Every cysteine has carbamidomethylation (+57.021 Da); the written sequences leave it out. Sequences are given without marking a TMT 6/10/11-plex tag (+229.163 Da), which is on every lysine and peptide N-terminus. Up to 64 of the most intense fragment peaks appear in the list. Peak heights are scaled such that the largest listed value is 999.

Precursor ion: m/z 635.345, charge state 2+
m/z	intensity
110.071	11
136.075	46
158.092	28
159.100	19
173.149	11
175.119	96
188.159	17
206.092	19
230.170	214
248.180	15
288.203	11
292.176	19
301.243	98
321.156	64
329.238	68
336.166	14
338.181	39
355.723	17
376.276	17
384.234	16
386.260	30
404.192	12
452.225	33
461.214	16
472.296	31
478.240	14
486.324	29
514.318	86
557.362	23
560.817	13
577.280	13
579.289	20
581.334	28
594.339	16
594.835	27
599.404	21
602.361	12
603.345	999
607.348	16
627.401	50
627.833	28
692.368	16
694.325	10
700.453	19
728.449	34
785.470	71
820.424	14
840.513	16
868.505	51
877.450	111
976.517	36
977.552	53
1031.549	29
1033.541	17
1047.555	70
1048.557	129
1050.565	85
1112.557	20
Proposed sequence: VGQLTGM[Oxidation]YR
Est. probability: 0.99
Modified residues: oxidation on M7
Formula: C52[13C]4H93N14[15N]O16S
Calculated monoisotopic mass: 1268.6750 Da
Bonds covered: 8 of 8
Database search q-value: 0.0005
Measured neutral mass: 1268.675 Da
Order taken from the database: none
Fragment annotation: y1 (175.119) | y2 (338.181) | b1 (329.238) | b2 (386.260) | b3 (514.318) | b4 (627.401) | b5 (728.449) | b6 (785.470) | y1-NH3 (158.092) | y2-NH3 (321.156) | y4-CH4SO (478.240) | y5-CH4SO (579.289) | y6-CH4SO (692.368) | y7-CH4SO (820.424) | y8-CH4SO (877.450) | b7-CH4SO (868.505) | a1 (301.243) | a3 (486.324) | a4 (599.404) | a5 (700.453) | parent-CH4SO^2+ (603.345) | immonium Y (136.075) | intact tag (230.170)

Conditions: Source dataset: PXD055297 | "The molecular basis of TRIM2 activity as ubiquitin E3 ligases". Species listed for the study: Homo sapiens and Mus musculus. Sample details: method: TMT isobaric labelling, high pH reversed-phase fractionation, nanoLC-MS/MS DDA; fraction: fraction 3. Digestion protease: trypsin. Spectra were acquired by HCD fragmentation.